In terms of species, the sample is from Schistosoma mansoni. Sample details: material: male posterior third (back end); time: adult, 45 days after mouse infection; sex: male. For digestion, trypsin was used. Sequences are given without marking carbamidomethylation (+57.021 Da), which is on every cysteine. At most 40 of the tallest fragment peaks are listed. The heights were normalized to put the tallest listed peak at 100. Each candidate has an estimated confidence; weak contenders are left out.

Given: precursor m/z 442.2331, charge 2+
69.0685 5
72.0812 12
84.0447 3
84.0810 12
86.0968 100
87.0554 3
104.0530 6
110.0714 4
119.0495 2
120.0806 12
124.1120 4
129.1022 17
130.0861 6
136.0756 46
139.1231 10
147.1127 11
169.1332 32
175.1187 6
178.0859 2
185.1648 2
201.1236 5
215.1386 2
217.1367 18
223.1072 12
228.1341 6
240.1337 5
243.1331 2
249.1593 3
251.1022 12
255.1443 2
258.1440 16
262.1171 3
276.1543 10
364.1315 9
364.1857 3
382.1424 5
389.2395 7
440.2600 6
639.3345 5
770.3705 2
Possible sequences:
#1 IMSYIEK | very strong, 99%
PTMs: none
Formula: C40H66N8O12S
Error: -0.5 ppm
Explained intensity: 71%
Backbone bonds with an ion: 5 of 6
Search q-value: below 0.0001
Precursor neutral mass: 882.452 Da
Fragment assignments: 84.0447 -> imm(E-H2O) | 84.0810 -> imm(K-NH3) | 86.0968 -> imm(L/I) | 104.0530 -> imm(M) | 129.1022 -> y1-H2O | 130.0861 -> y1-NH3 | 136.0756 -> imm(Y) | 147.1127 -> y1 | 215.1386 -> int IE-CO | 217.1367 -> a2 | 223.1072 -> int SY-CO | 243.1331 -> int IE | 251.1022 -> int SY | 258.1440 -> y2-H2O | 276.1543 -> y2 | 364.1315 -> int MSY-H2O | 364.1857 -> int SYI | 382.1424 -> int MSY | 389.2395 -> y3 | 639.3345 -> y5 | 770.3705 -> y6